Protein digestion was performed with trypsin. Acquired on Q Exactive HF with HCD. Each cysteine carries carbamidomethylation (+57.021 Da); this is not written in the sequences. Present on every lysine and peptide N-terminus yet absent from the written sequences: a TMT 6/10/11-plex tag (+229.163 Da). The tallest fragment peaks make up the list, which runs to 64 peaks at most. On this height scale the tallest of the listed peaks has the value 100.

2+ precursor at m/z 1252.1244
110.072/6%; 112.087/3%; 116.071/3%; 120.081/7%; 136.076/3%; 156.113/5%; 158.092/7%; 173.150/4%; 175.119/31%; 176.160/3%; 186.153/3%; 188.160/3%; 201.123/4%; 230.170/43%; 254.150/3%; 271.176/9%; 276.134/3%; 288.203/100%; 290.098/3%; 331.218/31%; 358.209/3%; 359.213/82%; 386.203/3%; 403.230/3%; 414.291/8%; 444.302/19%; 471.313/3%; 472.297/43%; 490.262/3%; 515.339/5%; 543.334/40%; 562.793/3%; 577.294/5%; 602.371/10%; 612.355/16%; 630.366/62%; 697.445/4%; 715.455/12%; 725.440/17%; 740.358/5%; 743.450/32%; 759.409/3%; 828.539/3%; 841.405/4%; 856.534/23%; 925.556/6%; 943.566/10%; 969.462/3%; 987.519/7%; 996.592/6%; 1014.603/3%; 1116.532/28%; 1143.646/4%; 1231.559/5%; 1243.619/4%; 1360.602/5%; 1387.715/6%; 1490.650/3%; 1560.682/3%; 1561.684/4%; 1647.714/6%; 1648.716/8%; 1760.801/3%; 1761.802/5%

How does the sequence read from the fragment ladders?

The precursor's neutral mass is 2502.234 Da, given m/z 1252.1244 and charge 2+.

Stepping through the y ions from the C-terminus, beginning from water plus a proton (19.018):
y1 175.119: +156.101 = R
y2 288.203: +113.084 = L/I
y3 403.230: +115.027 = D
y4 490.262: +87.032 = S
y5 577.294: +87.032 = S
y6 740.358: +163.064 = Y
y7 841.405: +101.047 = T
y8 969.462: +128.057 = Q
y9 1116.532: +147.070 = F
y10 1231.559: +115.027 = D
y11 1360.602: +129.043 = E
y13 1560.682: +200.080 = possibly A + E
y14 1647.714: +87.032 = S
y15 1760.801: +113.087 = L/I
What is left from the last y ion to MH+: 742.44 = an unassigned stretch

The b series is read from the N-terminus and starts from a proton (1.007):
b1 359.213: +358.206 = E with the terminal +229.16
b2 472.297: +113.084 = L/I
b3 543.334: +71.037 = A
b4 630.366: +87.032 = S
b5 743.450: +113.084 = L/I
b6 856.534: +113.084 = L/I
b7 943.566: +87.032 = S
b8 1014.603: +71.037 = A
b9 1143.646: +129.043 = E
b11 1387.715: +244.069 = possibly D + E, or M(+15.99) + P

The peptide comes out as EIASLLSAEEDFQTYSSDLR, calculated mass 2502.233 Da. The mass differences alone cannot distinguish L from I.

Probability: 99%
Peaks accounted for:
112.087,immonium R-NH3
120.081,immonium F
136.076,immonium Y
158.092,y1-NH3
175.119,y1
201.123,internal SL
230.170,cleaved tag
271.176,y2-NH3
276.134,internal FQ
288.203,y2
290.098,internal SSD
331.218,a1
359.213,b1
386.203,y3-NH3
403.230,y3
444.302,a2
472.297,b2
490.262,y4
515.339,a3
543.334,b3
577.294,y5
602.371,a4
612.355,b4-H2O
630.366,b4
715.455,a5
725.440,b5-H2O
740.358,y6
743.450,b5
828.539,a6
841.405,y7
856.534,b6
925.556,b7-H2O
943.566,b7
969.462,y8
996.592,b8-H2O
1014.603,b8
1116.532,y9
1143.646,b9
1231.559,y10
1243.619,precursor-NH3++
1360.602,y11
1387.715,b11
1560.682,y13
1561.684,y13 iso1
1647.714,y14
1648.716,y14 iso1
1760.801,y15
1761.802,y15 iso1